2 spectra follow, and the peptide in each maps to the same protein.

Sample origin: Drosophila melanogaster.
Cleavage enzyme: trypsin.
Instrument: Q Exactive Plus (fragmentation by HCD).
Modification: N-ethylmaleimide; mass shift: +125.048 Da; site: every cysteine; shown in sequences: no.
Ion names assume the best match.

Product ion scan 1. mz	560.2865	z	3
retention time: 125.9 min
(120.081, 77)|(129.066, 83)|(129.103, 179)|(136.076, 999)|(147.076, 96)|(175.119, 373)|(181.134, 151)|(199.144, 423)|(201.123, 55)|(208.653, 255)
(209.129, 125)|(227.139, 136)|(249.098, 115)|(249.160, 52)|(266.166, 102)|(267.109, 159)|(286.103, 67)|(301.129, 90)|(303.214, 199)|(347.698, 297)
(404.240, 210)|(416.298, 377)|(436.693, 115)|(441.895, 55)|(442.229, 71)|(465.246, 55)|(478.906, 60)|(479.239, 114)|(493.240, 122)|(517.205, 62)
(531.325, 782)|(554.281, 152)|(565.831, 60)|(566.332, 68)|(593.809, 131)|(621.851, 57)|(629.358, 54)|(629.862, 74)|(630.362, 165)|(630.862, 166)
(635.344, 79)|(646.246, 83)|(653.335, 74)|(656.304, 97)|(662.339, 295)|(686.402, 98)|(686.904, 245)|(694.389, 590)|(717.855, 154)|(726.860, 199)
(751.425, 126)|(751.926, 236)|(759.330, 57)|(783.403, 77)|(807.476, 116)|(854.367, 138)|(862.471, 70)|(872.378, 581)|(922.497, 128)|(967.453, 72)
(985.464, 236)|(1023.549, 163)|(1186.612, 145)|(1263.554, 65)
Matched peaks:
| m/z | ion |
|---|---|
| 175.119 | y1+ |
| 303.214 | y2+ |
| 416.298 | y3+ |
| 208.653 | y3++ |
| 531.325 | y4+ |
| 266.166 | y4++ |
| 694.389 | y5+ |
| 347.698 | y5++ |
| 807.476 | y6+ |
| 404.240 | y6++ |
| 922.497 | y7+ |
| 1023.549 | y8+ |
| 1186.612 | y9+ |
| 593.809 | y9++ |
| 662.339 | y10++ |
| 441.895 | y10+++ |
| 726.860 | y11++ |
| 783.403 | y12++ |
| 227.139 | b2+ |
| 493.240 | b4+ |
| 656.304 | b5+ |
| 872.378 | b7+ |
| 436.693 | b7++ |
| 985.464 | b8+ |
| 1263.554 | b10+ |
| 653.335 | y10-H2O++ |
| 717.855 | y11-H2O++ |
| 209.129 | b2-H2O+ |
| 854.367 | b7-H2O+ |
| 967.453 | b8-H2O+ |
| 199.144 | a2+ |
| 465.246 | a4+ |
| 554.281 | precursor-H2O+++ |
| 249.098 | internal EH-H2O |
| 267.109 | internal EH |
| 301.129 | internal HY |
| 517.205 | internal HYTD |
| 136.076 | immonium Y |
| 442.229 | y10+++ M+1 |
Rank 1: (ac)-ALEHYTDLYDIKR (90%)

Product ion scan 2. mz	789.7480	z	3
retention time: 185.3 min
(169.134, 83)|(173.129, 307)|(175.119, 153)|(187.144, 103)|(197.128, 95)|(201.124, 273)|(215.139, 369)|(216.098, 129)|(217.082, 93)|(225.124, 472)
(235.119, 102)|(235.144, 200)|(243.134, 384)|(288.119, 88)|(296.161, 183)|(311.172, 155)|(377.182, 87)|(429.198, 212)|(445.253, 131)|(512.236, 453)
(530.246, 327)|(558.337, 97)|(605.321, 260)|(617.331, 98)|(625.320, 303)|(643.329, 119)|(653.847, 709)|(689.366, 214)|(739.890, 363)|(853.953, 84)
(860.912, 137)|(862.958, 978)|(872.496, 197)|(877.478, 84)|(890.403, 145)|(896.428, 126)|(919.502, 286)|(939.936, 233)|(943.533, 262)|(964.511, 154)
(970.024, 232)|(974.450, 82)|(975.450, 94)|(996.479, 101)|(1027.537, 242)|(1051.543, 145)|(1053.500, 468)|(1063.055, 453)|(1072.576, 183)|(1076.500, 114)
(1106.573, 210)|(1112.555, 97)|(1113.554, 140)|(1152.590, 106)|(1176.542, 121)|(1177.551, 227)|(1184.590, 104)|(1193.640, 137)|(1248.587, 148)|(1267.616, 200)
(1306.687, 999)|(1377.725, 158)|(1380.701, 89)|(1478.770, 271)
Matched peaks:
| m/z | ion |
|---|---|
| 175.119 | y1+ |
| 445.253 | y4+ |
| 558.337 | y5+ |
| 872.496 | y9+ |
| 943.533 | y10+ |
| 1072.576 | y11+ |
| 605.321 | y12++ |
| 1306.687 | y13+ |
| 653.847 | y13++ |
| 1377.725 | y14+ |
| 689.366 | y14++ |
| 1478.770 | y15+ |
| 739.890 | y15++ |
| 862.958 | y17++ |
| 919.502 | y18++ |
| 970.024 | y19++ |
| 1027.537 | y20++ |
| 1063.055 | y21++ |
| 1106.573 | y22++ |
| 243.134 | b2+ |
| 429.198 | b4+ |
| 530.246 | b5+ |
| 643.329 | b6+ |
| 853.953 | y17-H2O++ |
| 225.124 | b2-H2O+ |
| 296.161 | b3-H2O+ |
| 512.236 | b5-H2O+ |
| 625.320 | b6-H2O+ |
| 215.139 | a2+ |
| 173.129 | internal VT-CO |
| 201.124 | internal VT |
| 216.098 | internal ASG |
| 217.082 | internal DT |
| 235.119 | internal PH |
| 288.119 | internal ADT |
Rank 1: (ac)-ISADTIFVTAPHEASGGIIGVNR (85%)

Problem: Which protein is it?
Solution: Clathrin heavy chain (Chc, P29742).